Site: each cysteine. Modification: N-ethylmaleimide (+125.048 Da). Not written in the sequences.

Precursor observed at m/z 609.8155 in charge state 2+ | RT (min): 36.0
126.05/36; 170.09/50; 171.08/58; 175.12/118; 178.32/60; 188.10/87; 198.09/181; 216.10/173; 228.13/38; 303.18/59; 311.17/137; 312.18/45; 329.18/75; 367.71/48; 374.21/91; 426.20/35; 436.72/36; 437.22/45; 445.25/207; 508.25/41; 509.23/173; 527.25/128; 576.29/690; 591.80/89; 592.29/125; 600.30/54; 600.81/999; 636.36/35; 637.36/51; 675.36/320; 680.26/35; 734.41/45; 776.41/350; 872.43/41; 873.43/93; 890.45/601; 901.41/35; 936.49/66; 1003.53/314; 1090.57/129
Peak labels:
mz,ion
600.81,prec-H2O++
576.29,y5+
890.45,y8+
776.41,y7+
675.36,y6+
1003.53,y9+
445.25,y4+
198.09,b2-H2O+
216.10,b2+
311.17,b3-H2O+
1090.57,y10+
527.25,b5-NH3+
175.12,y1+
873.43,y8-NH3+
374.21,y3+
188.10,a2+
329.18,b3+
303.18,y2+
437.22,y8-NH3++
872.43,y8-H2O+
228.13,internal IN
436.72,y8-H2O++
426.20,b4-NH3+
First choice: QSINTVMAAQR
How sure: confident
PTMs: none
Formula: C49H87N17O17S
Calculated monoisotopic mass: 1217.6187 Da
Precursor error: -1.8 ppm
Intensity explained: 83%
Backbone bonds with an ion: 10 of 10
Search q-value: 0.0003
Residues whose order the peaks leave open: none

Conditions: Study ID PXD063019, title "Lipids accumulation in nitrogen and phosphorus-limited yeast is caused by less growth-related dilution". Species listed for the study: Yarrowia lipolytica and Rhodotorula toruloides. The digestion used trypsin. Fragmentation was carried out by HCD.